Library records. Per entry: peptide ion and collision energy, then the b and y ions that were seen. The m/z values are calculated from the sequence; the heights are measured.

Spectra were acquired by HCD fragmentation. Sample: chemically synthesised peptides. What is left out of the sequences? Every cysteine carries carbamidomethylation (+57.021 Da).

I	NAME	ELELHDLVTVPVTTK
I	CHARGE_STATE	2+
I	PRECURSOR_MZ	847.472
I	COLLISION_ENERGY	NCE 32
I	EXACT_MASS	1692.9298
Peak m/z,intensity,label
147.113,16,y1
243.134,16,b2
248.160,25,y2
349.208,41,y3
372.177,22,b3
448.277,4,y4
485.261,3,b4
525.777,1,b9^2
545.329,100,y5
605.346,21,y11^2
622.320,12,b5
644.398,9,y6
661.888,6,y12^2
726.409,4,y13^2
737.346,23,b6
745.445,19,y7
782.951,2,y14^2
844.514,12,y8
850.430,19,b7
949.499,20,b8
957.598,13,y9
1050.547,9,b9
1072.625,22,y10
1149.615,9,b10
1209.684,16,y11
1322.768,2,y12
1345.736,2,b12
//

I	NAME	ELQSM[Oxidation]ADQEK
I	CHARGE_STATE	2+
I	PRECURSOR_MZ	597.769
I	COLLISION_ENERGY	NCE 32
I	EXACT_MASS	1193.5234
Peak m/z,intensity,label
147.113,15,y1
243.134,15,b2
276.155,14,y2
369.160,5,y6^2
371.193,7,b3
404.214,19,y3
412.676,5,y7^2
458.225,1,b4
476.706,9,y8^2
519.241,34,y4
533.248,4,y9^2
590.278,65,y5
605.260,1,b5
676.297,1,b6
737.313,27,y6
791.324,1,b7
824.345,100,y7
952.404,22,y8
1065.488,1,y9
//

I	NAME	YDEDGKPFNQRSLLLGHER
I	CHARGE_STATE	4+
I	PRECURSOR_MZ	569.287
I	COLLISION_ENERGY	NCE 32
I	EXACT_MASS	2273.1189
Peak m/z,intensity,label
175.119,8,y1
221.114,4,y3^2
249.625,3,y4^2
279.098,11,b2
304.162,2,y2
306.167,2,y5^2
441.220,3,y3
498.242,13,y4
522.955,10,y13^3
523.167,2,b4
584.660,4,y15^3
604.847,2,y10^2
611.326,8,y5
623.003,8,y16^3
661.868,6,y11^2
666.017,11,y17^3
704.359,29,y18^3
724.410,4,y6
735.402,9,y12^2
783.929,100,y13^2
832.407,3,b14^2
847.976,2,y14^2
876.487,4,y15^2
934.000,4,y16^2
//

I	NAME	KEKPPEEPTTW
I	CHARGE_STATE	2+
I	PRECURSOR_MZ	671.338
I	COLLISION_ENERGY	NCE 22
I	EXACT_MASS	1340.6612
Peak m/z,intensity,label
205.097,21,y1
258.145,9,b2
306.145,40,y2
355.198,1,b6^2
386.240,56,b3
407.193,2,y3
468.245,3,b8^2
483.293,7,b4
504.245,41,y4
518.769,11,b9^2
542.769,2,y9^2
569.293,100,b10^2
580.345,1,b5
607.290,1,y10^2
633.288,9,y5
709.388,13,b6
762.330,1,y6
838.430,40,b7
859.383,7,y7
935.483,2,b8
956.436,61,y8
1036.531,18,b9
1084.531,9,y9
1137.579,18,b10
1213.573,13,y10
//

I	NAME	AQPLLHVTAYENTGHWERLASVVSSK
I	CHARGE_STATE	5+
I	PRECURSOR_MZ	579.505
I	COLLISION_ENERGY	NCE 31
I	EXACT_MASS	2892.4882
Peak m/z,intensity,label
147.113,31,y1
200.103,100,b2
234.145,15,y2
321.177,19,y3
420.245,9,y4
466.921,11,y12^3
473.788,15,y9^2
485.928,7,y13^3
519.611,13,y14^3
538.309,10,y10^2
557.625,10,y15^3
600.639,6,y16^3
606.346,9,y6
612.325,6,b11^2
631.349,35,y11^2
654.994,21,y17^3
678.673,10,y18^3
699.878,19,y12^2
712.355,26,y19^3
719.870,7,b13^2
728.389,41,y13^2
745.378,20,y20^3
778.913,25,y14^2
791.065,21,y21^3
828.759,10,y22^3
835.934,28,y15^2
900.455,20,y16^2
981.987,14,y17^2
1017.506,9,y18^2
1068.029,16,y19^2
1117.564,7,y20^2
//

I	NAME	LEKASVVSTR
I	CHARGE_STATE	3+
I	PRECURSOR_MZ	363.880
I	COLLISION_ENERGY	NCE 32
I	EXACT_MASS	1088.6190
Peak m/z,intensity,label
138.587,1,y2^2
175.119,18,y1
182.103,1,y3^2
231.637,1,y4^2
243.134,4,b2
265.153,1,b5^2
276.167,9,y2
314.687,1,b6^2
363.199,100,y3
371.229,2,b3
424.253,6,y8^2
442.266,4,b4
458.261,1,b9^2
462.267,44,y4
488.775,1,y9^2
529.298,6,b5
561.336,4,y5
628.366,6,b6
648.367,8,y6
719.405,11,y7
847.500,1,y8
//

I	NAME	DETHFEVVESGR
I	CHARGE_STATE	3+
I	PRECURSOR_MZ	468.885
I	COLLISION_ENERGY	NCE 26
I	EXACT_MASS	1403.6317
Peak m/z,intensity,label
175.119,5,y1
232.140,5,y2
245.077,7,b2
274.145,9,y5^2
319.172,40,y3
380.151,6,b6^2
429.685,3,b7^2
448.215,100,y4
483.183,8,b4
530.265,3,y9^2
547.283,44,y5
580.788,16,y10^2
630.252,6,b5
646.352,8,y6
759.294,54,b6
858.363,63,b7
922.463,8,y8
957.431,6,b8
//

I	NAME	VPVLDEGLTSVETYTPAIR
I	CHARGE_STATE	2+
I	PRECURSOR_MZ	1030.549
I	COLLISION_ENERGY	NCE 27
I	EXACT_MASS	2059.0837
Peak m/z,intensity,label
175.119,11,y1
197.128,34,b2
296.197,27,b3
409.281,20,b4
456.293,52,y4
524.308,25,b5
557.341,29,y5
653.350,20,b6
710.372,18,b7
720.404,15,y6
821.452,29,y7
823.456,23,b8
882.954,6,y16^2
924.504,12,b9
950.494,53,y8
981.015,55,y18^2
1011.536,7,b10
1049.563,30,y9
1110.604,6,b11
1136.595,67,y10
1237.642,100,y11
1239.647,9,b12
1350.726,23,y12
1407.748,69,y13
1536.790,38,y14
1651.817,51,y15
1764.901,40,y16
1863.970,14,y17
//

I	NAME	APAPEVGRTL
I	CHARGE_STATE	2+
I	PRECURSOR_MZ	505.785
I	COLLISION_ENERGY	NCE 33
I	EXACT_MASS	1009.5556
Peak m/z,intensity,label
132.102,2,y1
169.097,49,b2
233.150,1,y2
240.134,16,b3
337.187,1,b4
386.222,71,y7^2
389.251,1,y3
421.740,5,y8^2
446.272,11,y4
466.230,1,b5
470.267,7,y9^2
545.341,26,y5
565.298,1,b6
674.383,19,y6
771.436,100,y7
842.473,41,y8
939.526,4,y9
//

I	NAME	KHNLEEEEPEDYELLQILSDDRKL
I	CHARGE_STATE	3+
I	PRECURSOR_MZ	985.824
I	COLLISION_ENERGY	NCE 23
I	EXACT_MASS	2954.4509
Peak m/z,intensity,label
260.197,7,y2
266.161,41,b2
266.166,41,y4^2
380.204,11,b3
416.298,45,y3
480.280,6,y8^2
493.288,13,b4
531.325,29,y4
544.309,14,y9^2
600.851,18,y10^2
622.331,13,b5
646.352,16,y5
657.393,9,y11^2
675.794,15,b11^2
733.384,76,y6
751.373,11,b6
757.326,17,b12^2
803.446,22,y13^2
821.847,82,b13^2
846.468,95,y7
878.389,92,b14^2
880.416,15,b7
934.931,99,b15^2
959.552,57,y8
974.007,46,y16^2
998.960,100,b16^2
1009.458,38,b8
1038.528,10,y17^2
1055.502,80,b17^2
1087.611,42,y9
1103.050,13,y18^2
1112.044,29,b18^2
1155.560,8,b19^2
1167.571,22,y19^2
1200.695,15,y10
1213.074,8,b20^2
1232.092,18,y20^2
1270.587,10,b21^2
1288.634,10,y21^2
1345.656,35,y22^2
1414.185,7,y23^2
//

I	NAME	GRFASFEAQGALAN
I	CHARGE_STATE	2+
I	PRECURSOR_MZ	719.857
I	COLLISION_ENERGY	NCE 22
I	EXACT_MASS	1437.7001
Peak m/z,intensity,label
133.061,10,y1
204.098,26,y2
214.130,2,b2
317.182,20,y3
361.198,1,b3
388.219,3,y4
432.235,8,b4
433.711,1,b8^2
445.241,10,y5
497.741,5,b9^2
519.267,5,b5
526.251,17,b10^2
561.770,81,b11^2
573.299,10,y6
618.312,100,b12^2
644.336,7,y7
653.831,89,b13^2
666.336,10,b6
773.379,3,y8
795.378,15,b7
866.416,19,b8
920.447,1,y9
994.474,34,b9
1007.479,1,y10
1051.496,8,b10
1122.533,52,b11
1235.617,25,b12
1306.654,5,b13
//

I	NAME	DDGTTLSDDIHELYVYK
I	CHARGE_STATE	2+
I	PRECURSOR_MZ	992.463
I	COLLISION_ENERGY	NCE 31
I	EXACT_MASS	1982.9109
Peak m/z,intensity,label
147.113,44,y1
231.061,44,b2
288.083,43,b3
310.176,100,y2
389.130,27,b4
409.245,24,y3
490.178,15,b5
572.308,31,y4
603.262,11,b6
685.392,14,y5
814.435,13,y6
951.493,22,y7
1299.534,8,b12
1381.663,17,y11
//

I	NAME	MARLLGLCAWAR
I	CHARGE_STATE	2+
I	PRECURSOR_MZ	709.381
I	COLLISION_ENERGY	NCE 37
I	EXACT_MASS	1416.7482
Peak m/z,intensity,label
175.119,99,y1
203.085,24,b2
246.156,12,y2
359.186,36,b3
432.235,9,y3
458.249,3,b8^2
472.270,6,b4
503.272,10,y4
585.354,8,b5
586.807,4,b10^2
608.343,9,y10^2
622.326,4,b11^2
642.376,10,b6
643.861,9,y11^2
663.303,17,y5
755.460,22,b7
776.387,16,y6
833.409,100,y7
915.490,18,b8
946.493,74,y8
986.527,46,b9
1059.577,59,y9
1172.607,16,b10
1215.678,23,y10
1243.644,10,b11
//